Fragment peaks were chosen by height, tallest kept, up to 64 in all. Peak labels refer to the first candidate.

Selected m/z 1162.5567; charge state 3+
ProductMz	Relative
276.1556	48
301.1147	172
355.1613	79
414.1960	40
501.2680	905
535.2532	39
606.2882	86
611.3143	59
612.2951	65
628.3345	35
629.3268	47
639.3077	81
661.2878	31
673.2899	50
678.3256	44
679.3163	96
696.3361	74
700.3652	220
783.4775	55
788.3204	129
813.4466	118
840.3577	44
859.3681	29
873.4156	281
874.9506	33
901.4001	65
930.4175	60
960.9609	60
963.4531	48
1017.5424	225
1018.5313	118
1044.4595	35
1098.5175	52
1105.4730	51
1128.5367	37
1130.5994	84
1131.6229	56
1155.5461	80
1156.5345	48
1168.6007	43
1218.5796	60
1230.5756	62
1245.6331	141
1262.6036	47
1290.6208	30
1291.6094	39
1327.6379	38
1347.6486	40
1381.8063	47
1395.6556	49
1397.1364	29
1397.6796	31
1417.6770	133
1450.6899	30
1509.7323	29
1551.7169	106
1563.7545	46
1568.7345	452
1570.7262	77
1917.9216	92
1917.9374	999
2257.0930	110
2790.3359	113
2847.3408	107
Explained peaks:
- y2, 276.1556
- b3, 301.1147
- int PQE, 355.1613
- b4, 414.1960
- y4, 501.2680
- int PP(ox)GPP(ox)G, 535.2532
- y5-18, 611.3143
- y5-17, 612.2951
- y5, 629.3268
- b7, 639.3077
- b8-18, 678.3256
- b8-17, 679.3163
- b8, 696.3361
- y6, 700.3652
- y7, 813.4466
- b11, 963.4531
- y9, 1017.5424
- y23^2+, 1128.5367
- y10, 1130.5994
- b13-18, 1155.5461
- prec-18^3+, 1156.5345
- b14, 1230.5756
- y11, 1245.6331
- y27^2+, 1290.6208
- b15, 1327.6379
- y29^2+, 1395.6556
- y31-18^2+, 1450.6899
- b18-17, 1551.7169
- y15, 1563.7545
- b18, 1568.7345
- y19, 1917.9374
- y29, 2790.3359
- y30, 2847.3408
Best hit: NGEIGPAGPP(ox)GPP(ox)GPP(ox)GAP(ox)GPSGGGFDIGFIAQPQEK
How sure: tentative
Precursor neutral mass: 3484.648 Da

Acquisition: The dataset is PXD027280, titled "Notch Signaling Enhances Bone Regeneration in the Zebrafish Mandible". Species sampled: Danio rerio. Sample conditions: material: regenerating mandible tissue. Protease: trypsin. Acquisition instrument: Q Exactive HF. Charge deconvolution was applied to those fragments whose charge was readable.